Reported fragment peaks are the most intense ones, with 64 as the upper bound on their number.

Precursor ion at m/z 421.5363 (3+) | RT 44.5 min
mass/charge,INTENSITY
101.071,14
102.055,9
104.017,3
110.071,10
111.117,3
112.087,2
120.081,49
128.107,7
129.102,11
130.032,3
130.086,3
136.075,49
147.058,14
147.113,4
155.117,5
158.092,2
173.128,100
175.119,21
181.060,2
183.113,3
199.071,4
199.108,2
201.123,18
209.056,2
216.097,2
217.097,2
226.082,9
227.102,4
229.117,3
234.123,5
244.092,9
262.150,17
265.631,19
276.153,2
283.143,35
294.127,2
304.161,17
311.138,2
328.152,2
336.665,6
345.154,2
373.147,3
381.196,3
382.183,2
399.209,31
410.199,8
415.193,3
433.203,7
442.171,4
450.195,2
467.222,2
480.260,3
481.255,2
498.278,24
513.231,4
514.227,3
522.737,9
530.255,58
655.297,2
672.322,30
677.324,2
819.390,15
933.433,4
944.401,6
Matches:
1) TVENFC[Propionamide]VHSR [strong]
Modified residues: propionamide on C6
Molecular formula: C53H83N17O17S
Monoisotopic mass: 1261.5874 Da
Precursor error: -0.2 ppm
Bonds covered: 8 of 9
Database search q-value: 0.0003
From protein: Peptidylprolyl isomerase domain and WD repeat-containing protein 1 (Ppwd1, Q8CEC6)
Residues: 515-524
Species: Mus musculus
Precursor neutral mass: 1261.587 Da
Fragment matches:
173.128	a2
120.081	immonium F
399.209	y3
672.322	y5
498.278	y4
175.119	y1
201.123	b2
262.150	y2
819.390	y6
110.071	immonium H
226.082	internal EN-H2O
522.737	y8-H2O^2+
244.092	internal EN
102.055	immonium E
410.199	y6^2+
336.665	y5^2+
933.433	y7
183.113	b2-H2O
229.117	internal VE
381.196	y3-H2O
382.183	y3-NH3
328.152	y5-NH3^2+
655.297	y5-NH3
481.255	y4-NH3
216.097	internal EN-CO
467.222	y7^2+
112.087	immonium R-NH3
158.092	y1-NH3

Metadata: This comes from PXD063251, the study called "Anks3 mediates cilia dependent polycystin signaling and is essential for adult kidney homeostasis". The sample under study is from Mus musculus. Conditions of this sample: strain: Pkd1 flox/flox; Pax8rtTA; TetOCre; material: primary kidney cell culture; extract: anti-Anks3 immunoprecipitate, 75 kDa gel band. Peptides were generated by digestion with trypsin. The instrument was Q Exactive Plus.